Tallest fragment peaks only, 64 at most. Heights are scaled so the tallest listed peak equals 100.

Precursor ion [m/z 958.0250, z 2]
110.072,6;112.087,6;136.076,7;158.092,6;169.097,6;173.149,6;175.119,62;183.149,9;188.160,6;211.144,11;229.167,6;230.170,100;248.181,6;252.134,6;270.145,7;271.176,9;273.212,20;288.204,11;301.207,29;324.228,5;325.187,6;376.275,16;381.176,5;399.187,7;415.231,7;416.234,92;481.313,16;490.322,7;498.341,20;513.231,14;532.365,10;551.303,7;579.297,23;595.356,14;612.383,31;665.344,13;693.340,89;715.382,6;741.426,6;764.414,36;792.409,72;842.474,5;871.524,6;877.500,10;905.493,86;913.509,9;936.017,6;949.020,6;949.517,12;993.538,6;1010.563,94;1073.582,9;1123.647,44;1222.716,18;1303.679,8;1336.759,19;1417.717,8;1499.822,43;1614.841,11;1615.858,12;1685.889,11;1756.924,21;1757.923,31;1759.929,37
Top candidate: [+229.1629]-ADYNVLPATENPLLR
How sure: 99%
Close rivals: none found
Modified residues: a TMT 6/10/11-plex tag on the N-terminus; Mass error: -3.1 ppm; Intensity explained: 86%; Organism: Equus caballus; Observed mass: 1914.035 Da; Order not fixed by the main ion series: P12-L13
Fragment annotation: 175.119 -> y1, 288.204 -> y2, 498.341 -> y4, 612.383 -> y5, 741.426 -> y6, 842.474 -> y7, 913.509 -> y8, 1010.563 -> y9, 1123.647 -> y10, 1222.716 -> y11, 1336.759 -> y12, 1499.822 -> y13, 1614.841 -> y14, 301.207 -> b1, 416.234 -> b2, 579.297 -> b3, 693.340 -> b4, 792.409 -> b5, 905.493 -> b6, 1073.582 -> b8, 1303.679 -> b10, 1417.717 -> b11, 158.092 -> y1-NH3, 271.176 -> y2-NH3, 481.313 -> y4-NH3, 595.356 -> y5-NH3, 993.538 -> y9-NH3, 273.212 -> a1, 551.303 -> a3, 665.344 -> a4, 764.414 -> a5, 877.500 -> a6, 949.020 -> precursor-H2O^2+, 949.517 -> precursor-NH3^2+, 169.097 -> internal-PA, 183.149 -> internal-LP-CO, 211.144 -> internal-LP, 252.134 -> internal-PAT-H2O, 270.145 -> internal-PAT, 324.228 -> internal-PLL, 325.187 -> internal-NPL, 399.187 -> internal-PATE, 513.231 -> internal-PATEN, 112.087 -> imm. R-NH3, 136.076 -> imm. Y, 230.170 -> intact tag, 1615.858 -> y14 13C

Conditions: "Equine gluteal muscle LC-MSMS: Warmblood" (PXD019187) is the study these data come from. The sample originates from Equus caballus. The sample: strain: Warmblood; material: gluteus medius muscle; mixed groups: myofibrillar myopathy and control horses in one TMT10 set; extract: RIPA buffer protein extract, tryptic peptides. Enzyme: trypsin. Note that the instrument was Q Exactive HF.